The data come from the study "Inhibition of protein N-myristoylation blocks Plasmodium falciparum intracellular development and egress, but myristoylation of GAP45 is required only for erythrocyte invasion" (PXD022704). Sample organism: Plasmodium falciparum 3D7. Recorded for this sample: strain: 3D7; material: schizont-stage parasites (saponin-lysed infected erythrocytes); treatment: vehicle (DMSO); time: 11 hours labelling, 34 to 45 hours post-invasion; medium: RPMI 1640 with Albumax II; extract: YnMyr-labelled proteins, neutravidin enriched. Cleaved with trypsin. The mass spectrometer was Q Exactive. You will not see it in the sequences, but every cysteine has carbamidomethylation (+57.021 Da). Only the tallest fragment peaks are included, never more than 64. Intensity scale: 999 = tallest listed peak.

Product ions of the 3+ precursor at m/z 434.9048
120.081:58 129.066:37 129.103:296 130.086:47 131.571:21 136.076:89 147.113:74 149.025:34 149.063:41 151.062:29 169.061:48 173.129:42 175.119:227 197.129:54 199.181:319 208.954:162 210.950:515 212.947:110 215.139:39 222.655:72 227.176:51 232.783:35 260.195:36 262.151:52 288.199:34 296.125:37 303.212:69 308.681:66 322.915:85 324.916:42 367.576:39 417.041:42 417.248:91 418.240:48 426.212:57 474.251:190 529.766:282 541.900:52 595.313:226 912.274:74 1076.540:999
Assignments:
175.119,y1 +R
222.655,y3^2+ +LR
308.681,y5^2+ +GD
474.251,y8^2+ +TTE
1076.540,y9 +E
595.313,y10^2+ +I
227.176,b2 +II
529.766,y9-H2O^2+
199.181,a2
Ranking:
1. IIETTEGDLRR: confident
Molecular formula: C54H95N17O20 | Precursor error: -1.0 ppm | Matched intensity: 49% | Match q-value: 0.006 | Organism: Plasmodium falciparum